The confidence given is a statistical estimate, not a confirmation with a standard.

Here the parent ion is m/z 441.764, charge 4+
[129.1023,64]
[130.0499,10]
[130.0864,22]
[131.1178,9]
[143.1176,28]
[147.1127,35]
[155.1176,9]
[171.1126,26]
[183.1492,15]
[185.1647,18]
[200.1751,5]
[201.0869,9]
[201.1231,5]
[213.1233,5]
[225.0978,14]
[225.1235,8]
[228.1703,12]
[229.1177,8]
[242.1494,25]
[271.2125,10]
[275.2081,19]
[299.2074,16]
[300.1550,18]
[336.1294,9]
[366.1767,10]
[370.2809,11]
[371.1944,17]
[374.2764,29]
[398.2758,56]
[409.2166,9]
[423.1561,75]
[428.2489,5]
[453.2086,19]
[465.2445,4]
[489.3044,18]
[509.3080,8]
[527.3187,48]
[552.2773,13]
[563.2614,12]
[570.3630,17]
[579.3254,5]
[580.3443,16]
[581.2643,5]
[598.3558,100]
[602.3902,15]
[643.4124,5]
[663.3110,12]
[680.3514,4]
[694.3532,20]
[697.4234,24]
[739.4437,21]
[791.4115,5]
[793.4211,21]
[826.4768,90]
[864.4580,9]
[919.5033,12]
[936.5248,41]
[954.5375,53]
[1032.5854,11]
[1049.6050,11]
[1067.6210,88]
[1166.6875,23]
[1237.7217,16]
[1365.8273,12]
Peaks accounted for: b6 = 598.3558, y7 = 826.4768, y9 = 1067.6210, y1-H2O = 129.1023, b4 = 398.2758, y8 = 954.5375, b5 = 527.3187, y8-H2O = 936.5248, y1 = 147.1127, y3 = 374.2764, internal-VA-CO = 143.1176, internal-VA = 171.1126, internal-IQ = 242.1494, b7 = 697.4234, y10 = 1166.6875, y1-NH3 = 130.0864, y6 = 739.4437, y2 = 275.2081, internal-SHLD = 453.2086, internal-AVE = 300.1550, y4 = 489.3044, internal-AVEA = 371.1944, a6 = 570.3630, y11 = 1237.7217, b6-H2O = 580.3443, b3 = 299.2074, y5 = 602.3902, internal-SH = 225.0978, b2 = 228.1703, y9-H2O = 1049.6050, a4 = 370.2809, internal-HLD = 366.1767, a3 = 271.2125, internal-EA = 201.0869, b5-H2O = 509.3080, internal-VE = 229.1177, a2 = 200.1751, internal-VE-CO = 201.1231, internal-VIQS = 428.2489, internal-HLDV = 465.2445
Sequence: KVAVEAVIQSHLDVKK (high, 99%)
Modified residues: none
Chemical formula: C79H138N22O23
Calculated mass: 1763.0305 Da
Matched intensity: 77%
Protein match: Partner and localizer of BRCA2 (PALB2, Q86YC2)
Residues: 422-437
Measured neutral mass: 1763.027 Da
Residues whose order the peaks leave open: K1-V2

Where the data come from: This one is from Homo sapiens. Proteolysis was carried out with trypsin. How were the spectra acquired? On Q Exactive, using HCD.